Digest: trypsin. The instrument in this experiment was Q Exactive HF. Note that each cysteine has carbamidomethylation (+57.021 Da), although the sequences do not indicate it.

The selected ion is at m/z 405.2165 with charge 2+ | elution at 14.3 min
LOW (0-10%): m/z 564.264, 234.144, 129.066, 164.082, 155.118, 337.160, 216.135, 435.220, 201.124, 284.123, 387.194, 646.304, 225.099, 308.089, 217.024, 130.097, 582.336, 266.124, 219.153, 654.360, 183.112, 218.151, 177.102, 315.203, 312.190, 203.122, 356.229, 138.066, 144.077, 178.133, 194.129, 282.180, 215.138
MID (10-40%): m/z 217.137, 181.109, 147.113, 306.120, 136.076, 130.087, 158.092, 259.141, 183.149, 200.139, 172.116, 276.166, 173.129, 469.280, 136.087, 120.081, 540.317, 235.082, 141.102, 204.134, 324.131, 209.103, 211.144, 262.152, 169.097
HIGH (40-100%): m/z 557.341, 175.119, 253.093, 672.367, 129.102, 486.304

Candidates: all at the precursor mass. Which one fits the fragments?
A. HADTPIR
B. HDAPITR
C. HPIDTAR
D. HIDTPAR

B - HDAPITR.

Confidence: secure
Identified fragments:
ion	m/z
y5	557.34
y1	175.12
b2	253.09
y6	672.37
y4	486.30
b3-18	306.12
y1-17	158.09
y2-17	259.14
internal PI-28	183.15
y2	276.17
y4-17	469.28
y5-17	540.32
b2-18	235.08
internal AP-28	141.10
b3	324.13
internal PI	211.14
internal AP	169.10
internal DAP	284.12
a2	225.10
y6-18	654.36
internal PIT	312.19
internal API	282.18
internal IT	215.14